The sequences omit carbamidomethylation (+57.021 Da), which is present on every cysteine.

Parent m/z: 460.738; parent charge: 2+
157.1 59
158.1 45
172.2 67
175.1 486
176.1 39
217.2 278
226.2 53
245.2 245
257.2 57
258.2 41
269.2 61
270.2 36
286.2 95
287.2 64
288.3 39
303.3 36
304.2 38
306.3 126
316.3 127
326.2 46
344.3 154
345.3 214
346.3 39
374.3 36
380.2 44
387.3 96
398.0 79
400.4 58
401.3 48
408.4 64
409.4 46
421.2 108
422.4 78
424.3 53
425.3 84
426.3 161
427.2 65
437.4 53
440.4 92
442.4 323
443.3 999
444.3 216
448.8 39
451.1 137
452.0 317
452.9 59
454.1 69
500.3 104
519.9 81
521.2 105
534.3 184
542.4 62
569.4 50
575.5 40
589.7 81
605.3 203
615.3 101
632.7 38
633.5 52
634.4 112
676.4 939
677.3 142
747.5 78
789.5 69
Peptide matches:
1. MLAALDMR: 99%
Calculated mass: 919.4619 Da; Explained intensity: 44%; Bonds covered: 7 of 7; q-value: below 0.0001
Marked peaks:
157.1 59 = y1-H2O
158.1 45 = none
172.2 67 = none
175.1 486 = y1
176.1 39 = none
217.2 278 = a2
226.2 53 = none
245.2 245 = b2
257.2 57 = none
258.2 41 = none
269.2 61 = none
270.2 36 = none
286.2 95 = none
287.2 64 = none
288.3 39 = none
303.3 36 = none
304.2 38 = none
306.3 126 = y2
316.3 127 = b3
326.2 46 = none
344.3 154 = none
345.3 214 = none
346.3 39 = none
374.3 36 = none
380.2 44 = none
387.3 96 = b4
398.0 79 = none
400.4 58 = none
401.3 48 = none
408.4 64 = none
409.4 46 = none
421.2 108 = y3
422.4 78 = none
424.3 53 = none
425.3 84 = none
426.3 161 = none
427.2 65 = none
437.4 53 = none
440.4 92 = none
442.4 323 = none
443.3 999 = none
444.3 216 = none
448.8 39 = none
451.1 137 = none
452.0 317 = prec-H2O^2
452.9 59 = none
454.1 69 = none
500.3 104 = b5
519.9 81 = none
521.2 105 = none
534.3 184 = y4
542.4 62 = none
569.4 50 = none
575.5 40 = none
589.7 81 = none
605.3 203 = y5
615.3 101 = b6
632.7 38 = none
633.5 52 = none
634.4 112 = none
676.4 939 = y6
677.3 142 = y6+i
747.5 78 = none
789.5 69 = y7

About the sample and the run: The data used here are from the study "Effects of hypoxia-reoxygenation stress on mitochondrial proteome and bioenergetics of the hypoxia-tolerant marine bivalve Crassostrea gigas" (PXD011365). Organism: Magallana gigas. Experimental condition: material: gill mitochondria; extract: phosphoprotein-enriched mitochondrial proteins. Peptides were produced with trypsin as the protease. Fragment masses are of low resolution, good to about 0.5 m/z.